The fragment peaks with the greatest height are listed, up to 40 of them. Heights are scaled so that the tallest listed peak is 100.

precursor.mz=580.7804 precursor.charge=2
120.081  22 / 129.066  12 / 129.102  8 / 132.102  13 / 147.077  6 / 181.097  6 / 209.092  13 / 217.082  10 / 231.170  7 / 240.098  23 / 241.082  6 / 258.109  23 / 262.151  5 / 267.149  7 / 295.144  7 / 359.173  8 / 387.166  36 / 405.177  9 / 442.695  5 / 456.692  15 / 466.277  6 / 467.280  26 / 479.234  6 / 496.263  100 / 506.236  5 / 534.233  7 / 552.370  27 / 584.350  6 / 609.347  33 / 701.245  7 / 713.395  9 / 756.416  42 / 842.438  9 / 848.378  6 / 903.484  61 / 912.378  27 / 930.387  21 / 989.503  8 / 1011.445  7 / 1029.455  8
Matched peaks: 132.102 = y1 | 231.170 = y2 | 209.092 = b2 | 701.245 = b6 | 930.387 = b8 | 1029.455 = b9 | 912.378 = b8-H2O | 456.692 = b8-H2O 2+ | 1011.445 = b9-H2O | 181.097 = a2
Matches:
1. (-17.03)-QPSEEM(+15.99)KTVL [90%]
Elemental formula: C49H81N11O19S
Error: +2.7 ppm
Bonds covered: 4 of 9
Observed mass: 1159.546 Da
Residues whose order the peaks leave open: Q1-P2, S3-M6, K7-T8
Probable second peptide in the scan: EQFFLPHSR [z=2] - 258.109 = b2 | 262.151 = y2 | 405.177 = b3 | 496.263 = y4 | 609.347 = y5 | 756.416 = y6 | 903.484 = y7

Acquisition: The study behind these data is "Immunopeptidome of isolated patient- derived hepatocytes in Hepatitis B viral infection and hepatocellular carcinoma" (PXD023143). Organism of origin: Homo sapiens. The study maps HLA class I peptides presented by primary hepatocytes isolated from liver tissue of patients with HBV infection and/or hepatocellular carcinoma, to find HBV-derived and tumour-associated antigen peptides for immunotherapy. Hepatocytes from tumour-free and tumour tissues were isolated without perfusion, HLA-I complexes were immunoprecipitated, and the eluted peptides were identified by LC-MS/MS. Experimental condition: extract: HLA-I bound peptides (immunoprecipitation). Proteolytic digestion was not part of the sample preparation. MS/MS on Orbitrap Fusion Lumos, fragmentation by HCD.